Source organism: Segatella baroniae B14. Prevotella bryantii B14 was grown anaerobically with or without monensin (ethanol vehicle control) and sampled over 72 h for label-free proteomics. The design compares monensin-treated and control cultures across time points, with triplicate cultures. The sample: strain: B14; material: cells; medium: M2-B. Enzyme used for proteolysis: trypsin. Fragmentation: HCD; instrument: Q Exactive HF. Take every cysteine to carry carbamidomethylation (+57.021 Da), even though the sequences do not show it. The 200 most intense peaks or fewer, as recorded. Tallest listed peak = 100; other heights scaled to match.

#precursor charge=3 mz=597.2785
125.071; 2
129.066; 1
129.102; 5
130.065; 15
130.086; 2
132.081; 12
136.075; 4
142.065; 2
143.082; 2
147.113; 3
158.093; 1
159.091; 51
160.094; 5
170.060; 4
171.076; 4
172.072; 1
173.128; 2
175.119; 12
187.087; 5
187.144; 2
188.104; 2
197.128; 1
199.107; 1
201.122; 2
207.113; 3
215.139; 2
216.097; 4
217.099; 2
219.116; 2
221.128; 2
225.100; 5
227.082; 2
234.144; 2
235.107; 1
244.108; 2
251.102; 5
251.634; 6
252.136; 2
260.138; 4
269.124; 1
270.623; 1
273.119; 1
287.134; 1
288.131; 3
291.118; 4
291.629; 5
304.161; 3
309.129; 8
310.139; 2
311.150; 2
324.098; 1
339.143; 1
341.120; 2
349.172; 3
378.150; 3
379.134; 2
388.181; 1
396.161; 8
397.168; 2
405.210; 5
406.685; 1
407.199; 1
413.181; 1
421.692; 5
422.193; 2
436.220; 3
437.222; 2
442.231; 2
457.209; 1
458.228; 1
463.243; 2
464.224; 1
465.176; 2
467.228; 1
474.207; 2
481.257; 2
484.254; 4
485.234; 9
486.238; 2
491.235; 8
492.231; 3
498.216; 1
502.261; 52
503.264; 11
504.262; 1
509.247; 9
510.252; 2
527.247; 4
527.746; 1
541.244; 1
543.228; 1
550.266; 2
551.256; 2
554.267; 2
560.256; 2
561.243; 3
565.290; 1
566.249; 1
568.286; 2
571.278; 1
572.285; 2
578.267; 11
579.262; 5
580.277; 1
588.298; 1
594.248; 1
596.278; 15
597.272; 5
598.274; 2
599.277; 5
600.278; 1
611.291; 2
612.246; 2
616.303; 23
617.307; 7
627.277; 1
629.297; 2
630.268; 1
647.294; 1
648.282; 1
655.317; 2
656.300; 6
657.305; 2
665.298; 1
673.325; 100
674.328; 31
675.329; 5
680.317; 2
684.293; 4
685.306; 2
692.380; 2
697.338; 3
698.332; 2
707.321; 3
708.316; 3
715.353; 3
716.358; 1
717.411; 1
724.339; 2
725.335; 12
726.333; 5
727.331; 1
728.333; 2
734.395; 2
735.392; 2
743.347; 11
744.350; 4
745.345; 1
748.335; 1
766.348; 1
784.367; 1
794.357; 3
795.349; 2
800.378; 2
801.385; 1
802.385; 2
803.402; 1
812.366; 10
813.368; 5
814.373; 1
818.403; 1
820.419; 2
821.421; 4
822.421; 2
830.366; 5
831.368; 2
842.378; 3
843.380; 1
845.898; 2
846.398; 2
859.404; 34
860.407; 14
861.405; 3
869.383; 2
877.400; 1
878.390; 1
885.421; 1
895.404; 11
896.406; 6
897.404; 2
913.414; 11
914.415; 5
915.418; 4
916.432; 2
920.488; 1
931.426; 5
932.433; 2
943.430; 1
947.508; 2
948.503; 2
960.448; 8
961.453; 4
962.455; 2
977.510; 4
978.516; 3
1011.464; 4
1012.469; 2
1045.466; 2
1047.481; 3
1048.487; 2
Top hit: NGHSLSFSTWGNPTER [0.99]
PTMs: none
Calculated monoisotopic mass: 1788.8180 Da
Intensity explained: 66%
Bond coverage: 13 of 15
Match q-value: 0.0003
Source protein: Uncharacterized protein (PBR_1849, D8DUU6)
Residues: 218-233
Organism: Segatella baroniae
Neutral mass: 1788.814 Da
Order not shown by the fragments: N1-G2, S6-F7
Marked peaks: 175.119 -> y1, 304.161 -> y2, 405.210 -> y3, 502.261 -> y4, 251.634 -> y4 2+, 616.303 -> y5, 673.325 -> y6, 859.404 -> y7, 960.448 -> y8, 1047.481 -> y9, 172.072 -> b2, 309.129 -> b3, 396.161 -> b4, 509.247 -> b5, 743.347 -> b7, 931.426 -> b9, 158.093 -> y1-NH3, 287.134 -> y2-NH3, 388.181 -> y3-NH3, 484.254 -> y4-H2O, 485.234 -> y4-NH3, 599.277 -> y5-NH3, 655.317 -> y6-H2O, 656.300 -> y6-NH3, 842.378 -> y7-NH3, 421.692 -> y7-NH3 2+, 943.430 -> y8-NH3, 291.118 -> b3-H2O, 378.150 -> b4-H2O, 379.134 -> b4-NH3, 491.235 -> b5-H2O, 578.267 -> b6-H2O, 725.335 -> b7-H2O, 812.366 -> b8-H2O, 406.685 -> b8-H2O 2+, 913.414 -> b9-H2O, 457.209 -> b9-H2O 2+, 715.353 -> a7, 173.128 -> internal-SL-CO, 199.107 -> internal-PT, 201.122 -> internal-SL, 207.113 -> internal-SF-CO, 225.100 -> internal-HS, 235.107 -> internal-SF, 244.108 -> internal-WG, 260.138 -> internal-TW-CO, 269.124 -> internal-GNP, 288.131 -> internal-TW, 159.091 -> imm(W), 160.094 -> imm(W) M+1, 252.136 -> y4 2+ M+1, 397.168 -> b4 M+1, 422.193 -> y7-NH3 2+ M+1, 486.238 -> y4-NH3 M+1, 503.264 -> y4 M+1, 510.252 -> b5 M+1, 600.278 -> y5-NH3 M+1, 617.307 -> y5 M+1, 657.305 -> y6-NH3 M+1, 674.328 -> y6 M+1, 675.329 -> y6 M+2, 716.358 -> a7 M+1, 726.333 -> b7-H2O M+1, 727.331 -> b7-H2O M+2, 744.350 -> b7 M+1, 813.368 -> b8-H2O M+1, 814.373 -> b8-H2O M+2, 843.380 -> y7-NH3 M+1, 860.407 -> y7 M+1, 861.405 -> y7 M+2, 914.415 -> b9-H2O M+1, 915.418 -> b9-H2O M+2, 932.433 -> b9 M+1, 961.453 -> y8 M+1, 962.455 -> y8 M+2, 1048.487 -> y9 M+1